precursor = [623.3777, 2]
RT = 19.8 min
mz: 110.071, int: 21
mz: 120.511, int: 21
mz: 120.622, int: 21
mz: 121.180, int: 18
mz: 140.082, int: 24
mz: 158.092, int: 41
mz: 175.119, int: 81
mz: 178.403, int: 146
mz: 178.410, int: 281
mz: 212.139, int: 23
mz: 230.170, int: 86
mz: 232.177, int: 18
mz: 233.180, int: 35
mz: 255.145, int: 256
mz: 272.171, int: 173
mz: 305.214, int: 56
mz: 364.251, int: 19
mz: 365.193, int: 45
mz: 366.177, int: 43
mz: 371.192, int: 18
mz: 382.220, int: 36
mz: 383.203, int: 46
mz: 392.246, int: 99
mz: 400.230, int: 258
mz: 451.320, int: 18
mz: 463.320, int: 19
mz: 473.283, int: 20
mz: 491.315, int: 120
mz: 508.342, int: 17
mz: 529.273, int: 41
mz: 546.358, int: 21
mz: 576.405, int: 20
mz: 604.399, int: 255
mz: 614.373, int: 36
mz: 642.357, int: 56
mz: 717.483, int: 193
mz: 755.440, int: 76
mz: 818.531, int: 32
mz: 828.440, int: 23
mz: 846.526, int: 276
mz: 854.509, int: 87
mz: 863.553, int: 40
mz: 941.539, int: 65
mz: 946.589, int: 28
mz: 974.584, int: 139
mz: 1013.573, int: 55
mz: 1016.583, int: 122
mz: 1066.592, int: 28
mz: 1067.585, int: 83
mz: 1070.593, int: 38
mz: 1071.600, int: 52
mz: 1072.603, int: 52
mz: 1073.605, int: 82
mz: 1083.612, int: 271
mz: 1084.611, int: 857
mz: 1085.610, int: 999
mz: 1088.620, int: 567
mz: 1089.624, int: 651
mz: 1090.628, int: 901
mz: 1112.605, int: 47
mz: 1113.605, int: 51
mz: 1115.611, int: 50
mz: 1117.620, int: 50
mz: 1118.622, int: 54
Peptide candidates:
1) [TMTpro]-SVLLEQPR (prob. 0.99)
Modifications: a TMTpro tag on the N-terminus | Elemental formula: C49[13C]7H97N13[15N]2O16 | Monoisotopic mass: 1244.7413 Da | Precursor mass error: -0.4 ppm | Share of listed intensity explained: 29% | Species: Homo sapiens
Fragment matches:
ion	m/z
b5	846.526
y3	400.230
y2-17	255.145
b3	604.399
b4	717.483
y2	272.171
b6	974.584
b2	491.315
b1	392.246
y7	854.509
y1	175.119
y6	755.440
y5	642.357
intact tag	305.214
y3-17	383.203
y1-17	158.092
y4	529.273
p-18(2+)	614.373
y3-18	382.220
a5	818.531
a6	946.589
a3	576.405
a1	364.251
a2	463.320
LEQ internal	371.192

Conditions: In terms of species, the sample is from Homo sapiens. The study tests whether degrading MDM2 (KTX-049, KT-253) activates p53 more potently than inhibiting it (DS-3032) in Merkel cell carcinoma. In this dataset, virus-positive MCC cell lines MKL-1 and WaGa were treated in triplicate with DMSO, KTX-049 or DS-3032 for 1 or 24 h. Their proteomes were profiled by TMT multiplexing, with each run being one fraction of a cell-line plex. Proteins were proteolysed with trypsin. For these measurements the instrument was Orbitrap Fusion Lumos and fragmentation was done by HCD.